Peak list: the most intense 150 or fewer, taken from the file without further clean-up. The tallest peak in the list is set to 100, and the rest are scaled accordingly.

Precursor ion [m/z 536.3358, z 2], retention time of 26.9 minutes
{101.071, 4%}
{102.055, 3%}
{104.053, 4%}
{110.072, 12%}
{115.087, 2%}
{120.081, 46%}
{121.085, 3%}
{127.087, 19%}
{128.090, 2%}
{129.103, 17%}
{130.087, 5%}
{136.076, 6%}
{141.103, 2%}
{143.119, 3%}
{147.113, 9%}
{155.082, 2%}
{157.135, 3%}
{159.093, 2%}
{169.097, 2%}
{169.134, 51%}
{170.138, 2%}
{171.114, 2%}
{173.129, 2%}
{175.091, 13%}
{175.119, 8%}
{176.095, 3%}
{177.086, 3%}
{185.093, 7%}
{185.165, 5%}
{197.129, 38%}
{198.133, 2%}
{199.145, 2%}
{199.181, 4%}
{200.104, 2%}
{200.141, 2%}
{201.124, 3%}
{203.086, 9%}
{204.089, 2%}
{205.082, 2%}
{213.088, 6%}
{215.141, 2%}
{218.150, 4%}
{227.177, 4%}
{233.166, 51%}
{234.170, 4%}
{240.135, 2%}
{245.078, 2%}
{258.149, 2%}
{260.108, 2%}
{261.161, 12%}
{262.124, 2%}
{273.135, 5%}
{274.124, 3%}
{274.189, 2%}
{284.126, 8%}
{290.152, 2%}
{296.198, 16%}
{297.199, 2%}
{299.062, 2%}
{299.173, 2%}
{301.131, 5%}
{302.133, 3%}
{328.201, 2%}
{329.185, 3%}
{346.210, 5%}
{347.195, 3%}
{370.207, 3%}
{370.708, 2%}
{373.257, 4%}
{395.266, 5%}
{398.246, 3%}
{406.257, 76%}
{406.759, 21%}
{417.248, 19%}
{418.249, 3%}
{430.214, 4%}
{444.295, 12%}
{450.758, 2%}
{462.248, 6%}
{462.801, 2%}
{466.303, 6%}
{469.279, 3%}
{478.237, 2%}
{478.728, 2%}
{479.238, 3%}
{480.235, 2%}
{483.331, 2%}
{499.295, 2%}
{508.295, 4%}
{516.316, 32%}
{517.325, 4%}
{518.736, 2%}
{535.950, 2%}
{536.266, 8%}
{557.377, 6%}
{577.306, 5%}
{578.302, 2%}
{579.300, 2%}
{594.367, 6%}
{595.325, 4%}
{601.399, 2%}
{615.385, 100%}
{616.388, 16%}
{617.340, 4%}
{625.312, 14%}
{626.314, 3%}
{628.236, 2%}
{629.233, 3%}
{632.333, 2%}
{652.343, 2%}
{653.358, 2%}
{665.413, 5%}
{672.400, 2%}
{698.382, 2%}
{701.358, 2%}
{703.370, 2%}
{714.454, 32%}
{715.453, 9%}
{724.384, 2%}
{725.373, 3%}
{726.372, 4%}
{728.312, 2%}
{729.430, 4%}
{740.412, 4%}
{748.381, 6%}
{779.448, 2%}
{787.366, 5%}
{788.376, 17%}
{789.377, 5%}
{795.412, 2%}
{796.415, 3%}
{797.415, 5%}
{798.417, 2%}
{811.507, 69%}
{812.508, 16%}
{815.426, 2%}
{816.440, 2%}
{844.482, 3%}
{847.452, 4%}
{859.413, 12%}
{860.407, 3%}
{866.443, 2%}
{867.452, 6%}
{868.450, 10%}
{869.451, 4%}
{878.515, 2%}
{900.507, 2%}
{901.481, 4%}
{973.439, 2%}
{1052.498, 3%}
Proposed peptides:
1) FLPVVVAQAK, probability 99%
PTMs: none
Precursor error: +7.7 ppm
Cleavages seen: 9 of 9
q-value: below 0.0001
Source protein: tRNA-2-methylthio-N(6)-dimethylallyladenosine synthase (miaB, Q72DE5)
Species: Nitratidesulfovibrio vulgaris
Observed mass: 1070.657 Da
Order not fixed by the main ion series: none
Identified fragments:
147.113,y1
218.150,y2
346.210,y3
417.248,y4
516.316,y5
615.385,y6
714.454,y7
811.507,y8
406.257,y8(2+)
462.801,y9(2+)
261.161,b2
129.103,y1-H2O
130.087,y1-NH3
200.141,y2-H2O
201.124,y2-NH3
328.201,y3-H2O
329.185,y3-NH3
499.295,y5-NH3
233.166,a2
169.134,internal PV-CO
197.129,internal PV
199.145,internal VV
200.104,internal AQ
296.198,internal PVV
299.173,internal VAQ
370.207,internal VAQA
395.266,internal PVVV
466.303,internal PVVVA
594.367,internal PVVVAQ
101.071,Q immonium
120.081,F immonium
121.085,F immonium+i
170.138,internal PV-CO+i
198.133,internal PV+i
234.170,a2+i
297.199,internal PVV+i
406.759,y8(2+)+i
418.249,y4+i
616.388,y6+i
715.453,y7+i
812.508,y8+i
Probably co-isolated: IGHSLSLGDGDLAVVR, 3+, precursor 536.96. Ions: b2 171.114, y1 175.119, y2 274.189, y3 373.257, y4 444.295, y5 557.377, b6 595.325, y7 729.430, y9 901.481

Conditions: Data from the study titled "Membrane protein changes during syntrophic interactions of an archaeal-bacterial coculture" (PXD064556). Organisms in this study: Nitratidesulfovibrio vulgaris str. Hildenborough and Methanococcus maripaludis S2. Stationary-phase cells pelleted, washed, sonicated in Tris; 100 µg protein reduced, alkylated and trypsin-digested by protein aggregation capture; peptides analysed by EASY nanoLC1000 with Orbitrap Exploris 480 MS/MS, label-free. The sample: material: whole cells; medium: CCMA medium, anaerobic, 37 °C; time: stationary phase. Enzyme: trypsin. Setup: Orbitrap Exploris 480, HCD.